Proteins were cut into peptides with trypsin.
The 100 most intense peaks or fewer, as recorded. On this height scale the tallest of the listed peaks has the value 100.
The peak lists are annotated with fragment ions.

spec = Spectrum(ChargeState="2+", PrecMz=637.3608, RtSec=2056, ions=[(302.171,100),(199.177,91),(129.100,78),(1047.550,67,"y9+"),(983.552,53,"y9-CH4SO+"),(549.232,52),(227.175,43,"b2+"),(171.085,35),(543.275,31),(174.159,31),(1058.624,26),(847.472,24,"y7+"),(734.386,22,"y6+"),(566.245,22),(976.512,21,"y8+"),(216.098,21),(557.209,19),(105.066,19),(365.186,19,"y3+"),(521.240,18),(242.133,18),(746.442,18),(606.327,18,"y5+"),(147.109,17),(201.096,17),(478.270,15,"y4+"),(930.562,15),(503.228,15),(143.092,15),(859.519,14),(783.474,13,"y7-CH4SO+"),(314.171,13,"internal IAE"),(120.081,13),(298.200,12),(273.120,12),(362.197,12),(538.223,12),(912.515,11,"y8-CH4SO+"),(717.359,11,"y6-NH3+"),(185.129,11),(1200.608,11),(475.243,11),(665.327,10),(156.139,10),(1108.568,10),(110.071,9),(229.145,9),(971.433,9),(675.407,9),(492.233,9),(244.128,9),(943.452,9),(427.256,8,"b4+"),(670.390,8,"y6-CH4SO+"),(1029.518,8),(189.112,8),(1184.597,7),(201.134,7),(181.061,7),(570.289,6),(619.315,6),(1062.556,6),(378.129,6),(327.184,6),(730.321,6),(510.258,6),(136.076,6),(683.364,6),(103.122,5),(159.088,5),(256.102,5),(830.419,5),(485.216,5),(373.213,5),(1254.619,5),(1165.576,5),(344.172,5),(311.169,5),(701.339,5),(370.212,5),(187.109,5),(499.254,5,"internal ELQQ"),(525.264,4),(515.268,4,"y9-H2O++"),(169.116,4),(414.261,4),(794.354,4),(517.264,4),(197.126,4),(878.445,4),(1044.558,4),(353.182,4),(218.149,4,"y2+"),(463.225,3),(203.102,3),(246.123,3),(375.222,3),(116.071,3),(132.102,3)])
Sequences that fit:
- LIAELQQIM[Oxidation]AK | 99%
Molecular formula: C56H100N14O17S | Monoisotopic mass: 1272.7112 Da | Precursor mass error: -3.2 ppm | Share of listed intensity explained: 25% | Backbone bonds with an ion: 8 of 10